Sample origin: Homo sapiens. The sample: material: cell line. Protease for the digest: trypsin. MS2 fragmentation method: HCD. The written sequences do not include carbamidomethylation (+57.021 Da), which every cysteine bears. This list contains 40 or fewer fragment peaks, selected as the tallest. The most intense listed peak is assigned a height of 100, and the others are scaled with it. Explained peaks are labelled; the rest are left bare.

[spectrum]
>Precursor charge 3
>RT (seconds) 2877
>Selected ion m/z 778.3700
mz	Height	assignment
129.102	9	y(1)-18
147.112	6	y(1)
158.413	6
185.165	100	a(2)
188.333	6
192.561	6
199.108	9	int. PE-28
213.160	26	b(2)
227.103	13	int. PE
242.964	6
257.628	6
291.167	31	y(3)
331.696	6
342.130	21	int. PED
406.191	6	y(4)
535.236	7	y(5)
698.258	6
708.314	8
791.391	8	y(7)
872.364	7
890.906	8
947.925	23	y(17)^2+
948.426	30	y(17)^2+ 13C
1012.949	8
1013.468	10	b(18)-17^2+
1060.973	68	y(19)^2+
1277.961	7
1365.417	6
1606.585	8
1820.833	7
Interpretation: VIPEDASESEEKLDQKEDGSK
Estimated probability: 90%
Next best: none close
Mods: none; Theoretical neutral mass: 2332.0918 Da; Explained intensity: 78%; Cleavages seen: 7 of 20; Protein's organism: Homo sapiens